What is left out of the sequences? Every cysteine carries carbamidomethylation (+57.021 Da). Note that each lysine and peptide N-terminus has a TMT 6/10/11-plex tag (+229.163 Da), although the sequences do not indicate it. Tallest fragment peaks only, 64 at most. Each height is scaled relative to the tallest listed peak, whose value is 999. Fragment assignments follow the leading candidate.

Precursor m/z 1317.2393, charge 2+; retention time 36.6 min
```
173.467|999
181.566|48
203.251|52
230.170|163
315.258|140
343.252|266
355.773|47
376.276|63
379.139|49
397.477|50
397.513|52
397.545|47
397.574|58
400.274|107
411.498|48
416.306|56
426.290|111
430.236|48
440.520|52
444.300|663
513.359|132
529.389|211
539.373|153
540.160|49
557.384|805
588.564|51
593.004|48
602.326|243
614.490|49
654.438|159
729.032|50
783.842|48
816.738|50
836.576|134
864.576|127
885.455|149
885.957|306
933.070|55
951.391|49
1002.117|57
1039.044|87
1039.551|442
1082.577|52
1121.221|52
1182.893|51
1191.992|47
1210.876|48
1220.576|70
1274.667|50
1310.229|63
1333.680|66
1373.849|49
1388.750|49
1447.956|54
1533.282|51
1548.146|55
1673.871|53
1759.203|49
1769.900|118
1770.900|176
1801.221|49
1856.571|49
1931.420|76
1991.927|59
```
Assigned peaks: 230.170 [whole tag]; 315.258 [a1]; 343.252 [b1]; 416.306 [a2]; 426.290 [b2-H2O]; 430.236 [y4]; 444.300 [b2]; 529.389 [a3]; 539.373 [b3-H2O]; 557.384 [b3]; 602.326 [y6]; 654.438 [b4]; 836.576 [a6]; 864.576 [b6]; 885.455 [y17(2+)]; 885.957 [y17(2+) M+1]; 1039.044 [y20(2+)]; 1220.576 [y12]; 1333.680 [y13]; 1769.900 [y17]; 1770.900 [y17 M+1]
Ranked matches:
1. LTLPPLPPLELVGFAEDTAPSAR - 90%
Molecular formula: C119[13C]4H198N27[15N]O35
Calculated monoisotopic mass: 2632.4679 Da
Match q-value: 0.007
Species: Chaetomium thermophilum
Observed mass: 2632.464 Da

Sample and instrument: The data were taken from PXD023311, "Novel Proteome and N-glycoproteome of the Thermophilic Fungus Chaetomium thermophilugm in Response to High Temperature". Species: Thermochaetoides thermophila. The sample: strain: CGMCC 3.17990; material: mycelium; medium: CCM medium; time: 3 days growth; temperature: 30, 50 and 55 °C mixed in one TMT set; fraction: 14. For digestion, trypsin was used. The instrument was Q Exactive Plus, and the fragmentation method was HCD.